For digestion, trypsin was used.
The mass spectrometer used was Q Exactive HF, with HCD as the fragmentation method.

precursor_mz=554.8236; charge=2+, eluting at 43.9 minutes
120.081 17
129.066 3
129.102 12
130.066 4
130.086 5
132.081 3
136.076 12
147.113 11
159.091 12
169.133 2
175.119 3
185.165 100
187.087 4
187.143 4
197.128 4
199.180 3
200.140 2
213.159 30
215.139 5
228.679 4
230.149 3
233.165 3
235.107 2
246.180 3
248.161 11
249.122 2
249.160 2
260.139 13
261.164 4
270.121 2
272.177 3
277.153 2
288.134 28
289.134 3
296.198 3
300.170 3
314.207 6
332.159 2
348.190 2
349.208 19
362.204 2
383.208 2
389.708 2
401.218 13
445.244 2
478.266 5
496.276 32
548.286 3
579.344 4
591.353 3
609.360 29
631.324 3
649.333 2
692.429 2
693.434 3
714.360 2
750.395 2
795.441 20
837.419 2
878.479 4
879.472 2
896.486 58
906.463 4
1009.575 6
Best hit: VITWIFTTK - very strong, 99%
PTMs: none
Precursor error: -0.2 ppm
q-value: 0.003
Protein's organism: Sus scrofa
Residues the ladder does not order: none
Assignments: 120.08 = immonium F, 129.10 = y1-H2O, 130.09 = y1-NH3, 147.11 = y1, 159.09 = immonium W, 185.17 = a2, 187.14 = int IT-CO, 197.13 = int IT-H2O, 213.16 = b2, 215.14 = int IT, 230.15 = y2-H2O, 248.16 = y2, 249.12 = int FT, 260.14 = int TW-CO, 272.18 = int WI-CO, 288.13 = int TW, 296.20 = b3-H2O, 300.17 = int WI, 314.21 = b3, 349.21 = y3, 383.21 = int ITW-H2O, 389.71 = y6-NH3^2+, 401.22 = int ITW, 478.27 = y4-H2O, 496.28 = y4, 548.29 = int TWIF, 591.35 = y5-H2O, 609.36 = y5, 795.44 = y6, 878.48 = y7-H2O, 896.49 = y7, 1009.58 = y8